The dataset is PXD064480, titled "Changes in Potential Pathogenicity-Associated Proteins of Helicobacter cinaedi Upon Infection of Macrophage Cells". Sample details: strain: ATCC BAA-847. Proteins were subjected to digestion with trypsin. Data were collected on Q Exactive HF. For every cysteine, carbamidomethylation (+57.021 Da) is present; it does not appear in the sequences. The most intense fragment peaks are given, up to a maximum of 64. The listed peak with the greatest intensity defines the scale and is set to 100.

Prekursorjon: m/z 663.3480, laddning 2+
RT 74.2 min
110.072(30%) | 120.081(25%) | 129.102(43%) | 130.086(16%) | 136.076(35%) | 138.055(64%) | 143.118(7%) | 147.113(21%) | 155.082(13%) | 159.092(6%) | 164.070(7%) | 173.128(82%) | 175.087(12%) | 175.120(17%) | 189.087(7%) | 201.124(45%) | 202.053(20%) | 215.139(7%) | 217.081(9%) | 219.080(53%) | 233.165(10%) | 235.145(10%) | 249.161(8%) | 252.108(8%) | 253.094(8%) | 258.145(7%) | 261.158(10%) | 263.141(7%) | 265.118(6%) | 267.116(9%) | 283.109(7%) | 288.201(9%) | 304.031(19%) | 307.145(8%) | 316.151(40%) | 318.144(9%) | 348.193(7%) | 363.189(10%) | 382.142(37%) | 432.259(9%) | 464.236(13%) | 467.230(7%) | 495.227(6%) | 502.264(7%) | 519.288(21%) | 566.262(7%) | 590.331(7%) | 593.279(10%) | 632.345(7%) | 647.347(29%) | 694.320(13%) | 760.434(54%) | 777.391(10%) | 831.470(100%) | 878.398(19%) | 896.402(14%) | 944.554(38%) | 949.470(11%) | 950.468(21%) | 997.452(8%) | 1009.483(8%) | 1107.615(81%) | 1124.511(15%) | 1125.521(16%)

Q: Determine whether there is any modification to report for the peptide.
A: Yes (oxidation on M2).

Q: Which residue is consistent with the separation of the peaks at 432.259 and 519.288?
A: The observed gap, 87.029, agrees with the residue mass of serine (S), 87.032.

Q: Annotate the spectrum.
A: 175.120 y1 +R, 288.201 y2 +I, 432.259 y4 +GS, 519.288 y5 +S, 647.347 y6 +Q, 760.434 y7 +L, 831.470 y8 +A, 944.554 y9 +L, 1107.615 y10 +Y, 219.080 b2 +AM[Oxidation], 382.142 b3 +Y, 495.227 b4 +L, 566.262 b5 +A, 502.264 y5-NH3, 155.082 b2-CH4SO, 318.144 b3-CH4SO, 467.230 a4, 258.145 int. GSI, 348.193 int. YLA, 136.076 imm Y

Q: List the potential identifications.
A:
  AM[Oxidation]YLALQSGSIR (near certain, 99%)

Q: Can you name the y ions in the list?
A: y1, y2, y4, y5, y6, y7, y8, y9 and y10.